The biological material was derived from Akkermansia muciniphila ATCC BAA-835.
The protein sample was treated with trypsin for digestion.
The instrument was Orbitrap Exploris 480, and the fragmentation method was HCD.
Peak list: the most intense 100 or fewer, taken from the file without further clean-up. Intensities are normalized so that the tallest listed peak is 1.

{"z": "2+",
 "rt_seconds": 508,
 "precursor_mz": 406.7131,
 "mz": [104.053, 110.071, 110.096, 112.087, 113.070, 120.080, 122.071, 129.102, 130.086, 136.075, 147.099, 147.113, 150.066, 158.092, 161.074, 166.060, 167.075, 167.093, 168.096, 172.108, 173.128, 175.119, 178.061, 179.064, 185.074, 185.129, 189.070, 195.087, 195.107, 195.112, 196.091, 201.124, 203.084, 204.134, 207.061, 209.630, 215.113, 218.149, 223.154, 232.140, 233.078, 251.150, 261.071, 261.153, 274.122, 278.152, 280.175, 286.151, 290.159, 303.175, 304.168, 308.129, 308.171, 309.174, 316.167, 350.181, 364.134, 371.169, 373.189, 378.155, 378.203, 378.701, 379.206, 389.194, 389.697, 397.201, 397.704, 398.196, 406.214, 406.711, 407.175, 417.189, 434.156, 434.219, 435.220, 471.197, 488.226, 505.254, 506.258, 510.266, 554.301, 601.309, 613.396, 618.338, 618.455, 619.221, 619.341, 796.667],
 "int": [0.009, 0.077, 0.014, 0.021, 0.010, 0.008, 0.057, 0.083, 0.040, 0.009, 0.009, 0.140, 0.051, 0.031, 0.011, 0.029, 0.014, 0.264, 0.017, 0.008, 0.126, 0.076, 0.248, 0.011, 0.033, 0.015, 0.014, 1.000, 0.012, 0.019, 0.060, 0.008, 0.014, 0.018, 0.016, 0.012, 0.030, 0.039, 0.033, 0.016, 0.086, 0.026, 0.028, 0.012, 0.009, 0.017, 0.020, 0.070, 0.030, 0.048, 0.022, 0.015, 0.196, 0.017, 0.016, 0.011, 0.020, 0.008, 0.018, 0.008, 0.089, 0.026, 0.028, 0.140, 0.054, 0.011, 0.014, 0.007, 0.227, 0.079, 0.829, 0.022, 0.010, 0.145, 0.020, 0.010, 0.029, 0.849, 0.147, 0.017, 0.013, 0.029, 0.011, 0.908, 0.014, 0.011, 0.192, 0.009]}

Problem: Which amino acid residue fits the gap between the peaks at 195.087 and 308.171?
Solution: The peaks are 113.084 apart, matching leucine or isoleucine (L/I) with residue mass 113.084.

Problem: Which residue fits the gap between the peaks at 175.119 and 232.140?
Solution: Taking the difference yields 57.021, in agreement with glycine (G), residue mass 57.021.

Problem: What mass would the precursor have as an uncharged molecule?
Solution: The calculation (m/z − 1.00728) × 2 returns 811.412 Da.

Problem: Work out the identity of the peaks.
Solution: y1 +R (175.119), y2 +G (232.140), y3 +A (303.175), y4 +M (434.219), y5 +A (505.254), y6 +I (618.338), y7++ +H (378.203), b2 +GH (195.087), b3 +I (308.171), y1-NH3 (158.092), y2-NH3 (215.113), y3-NH3 (286.151), y4-NH3 (417.189), y5-NH3 (488.226), y6-NH3 (601.309), b3-H2O (290.159), a2 (167.093), a3 (280.175), precursor-H2O++ (397.704), precursor-NH3++ (398.196), precursor++ (406.711), int IA (185.129), int AM (203.084), int HI-CO (223.154), int HI (251.150), int AMA (274.122), int IAM (316.167), imm M (104.053), imm H (110.071), imm R-NH3 (112.087), a2 isotope (168.096), b2 isotope (196.091), b3 isotope (309.174), y7++ isotope (378.701), y4 isotope (435.220), y5 isotope (506.258), y6 isotope (619.341)

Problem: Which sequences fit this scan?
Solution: GHIAMAGR
Confidence: very strong
Next best: none found

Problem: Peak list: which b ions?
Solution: b2 and b3.